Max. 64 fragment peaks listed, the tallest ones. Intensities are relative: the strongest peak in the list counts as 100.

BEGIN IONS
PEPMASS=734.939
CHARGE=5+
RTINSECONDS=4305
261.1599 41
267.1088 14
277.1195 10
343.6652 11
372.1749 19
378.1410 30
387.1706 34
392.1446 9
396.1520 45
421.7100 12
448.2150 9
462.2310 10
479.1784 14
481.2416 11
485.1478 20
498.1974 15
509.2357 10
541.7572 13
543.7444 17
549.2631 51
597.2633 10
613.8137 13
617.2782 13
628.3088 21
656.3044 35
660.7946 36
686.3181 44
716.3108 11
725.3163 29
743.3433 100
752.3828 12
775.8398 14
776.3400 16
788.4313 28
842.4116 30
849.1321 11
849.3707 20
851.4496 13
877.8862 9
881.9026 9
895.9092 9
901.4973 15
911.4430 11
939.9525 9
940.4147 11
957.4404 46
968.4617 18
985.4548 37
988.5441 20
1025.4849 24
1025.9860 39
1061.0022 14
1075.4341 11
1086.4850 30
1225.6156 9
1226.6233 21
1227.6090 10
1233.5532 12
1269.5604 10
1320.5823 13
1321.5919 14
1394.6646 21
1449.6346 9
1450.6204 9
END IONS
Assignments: y7 743.3433, y5 549.2631, y9 957.4404, int(EEH) 396.1520, y6 686.3181, b2 261.1599, b19^2 M+1 1025.9860, y12^2 660.7946, b5 656.3044, int(EEH-H2O) 378.1410, y10 1086.4850, y8 842.4116, y13^2 725.3163, b19^2 1025.4849, a5 628.3088, y7^2 372.1749, b18^2 968.4617, y10^2 543.7444, y14^2 M+1 776.3400, y14^2 775.8398, int(EH) 267.1088, b20^2 1061.0022, y12 M+1 1321.5919, int(SFED) 479.1784, y12 1320.5823, y11^2 617.2782, y8^2 421.7100, y11 1233.5532, y9-NH3 940.4147, y13-H2O^2 716.3108, b16^2 911.4430, y6^2 343.6652, int(FE) 277.1195, int(LEEH) 509.2357, y4 462.2310, b17^2 939.9525, int(FED) 392.1446, y13 1449.6346
Candidate: FLEEHPGGEEVLREQAGGNATESFEDVGHSTDAR, high
Molecular formula: C154H232N46O59 | Calculated mass: 3669.6568 Da | Intensity explained: 69% | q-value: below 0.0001 | Source protein: Cytochrome b5 (cyb5a, A0A8C4NQ54) | Protein positions: 42-75 | Taxon: Dicentrarchus labrax

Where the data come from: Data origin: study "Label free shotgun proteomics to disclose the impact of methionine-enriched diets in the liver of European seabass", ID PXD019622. This sample is of Dicentrarchus labrax origin. Conditions of this sample: material: liver; time: 85 days of feeding. enzyme=trypsin. The spectra were recorded on Q Exactive.